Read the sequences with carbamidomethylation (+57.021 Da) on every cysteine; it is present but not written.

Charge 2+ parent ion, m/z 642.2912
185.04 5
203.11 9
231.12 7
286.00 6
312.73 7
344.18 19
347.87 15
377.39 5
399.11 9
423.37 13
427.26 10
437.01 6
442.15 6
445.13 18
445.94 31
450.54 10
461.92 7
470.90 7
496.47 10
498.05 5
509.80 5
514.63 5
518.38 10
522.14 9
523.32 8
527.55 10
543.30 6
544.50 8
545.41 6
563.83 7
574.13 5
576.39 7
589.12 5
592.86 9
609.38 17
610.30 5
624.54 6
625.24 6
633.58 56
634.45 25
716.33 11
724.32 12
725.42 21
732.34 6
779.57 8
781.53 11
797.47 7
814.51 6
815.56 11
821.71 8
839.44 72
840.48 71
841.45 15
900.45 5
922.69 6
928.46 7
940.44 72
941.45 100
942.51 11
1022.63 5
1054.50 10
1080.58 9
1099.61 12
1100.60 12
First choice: DDLTDDSVFTR, 99%
Chemical formula: C53H82N14O23 | Precursor error: +0.1 ppm | Matched intensity: 36% | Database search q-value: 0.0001 | Protein match: Zinc finger protein 318 (ZNF318, Q5VUA4) | Protein positions: 184-194 | Taxon: Homo sapiens
Identified fragments:
- 940.44: y8
- 839.44: y7
- 633.58: precursor-H2O++
- 344.18: b3
- 445.13: b4
- 609.38: y5
- 423.37: y3
- 724.32: y6
- 527.55: y9++
- 518.38: y9-H2O++
- 427.26: b4-H2O
- 203.11: a2
- 470.90: y8++
- 231.12: b2
- 610.30: y5 isotope

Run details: The sample was sourced from Homo sapiens. Sample conditions: strain: HEK293 Flp-In T-REx; material: centrosome-nucleus complexes; extract: streptavidin pull-down (BioID). Cleavage enzyme: trypsin. Fragmentation by CID; spectra measured on Orbitrap Fusion. Fragment m/z values are accurate only to about 0.5.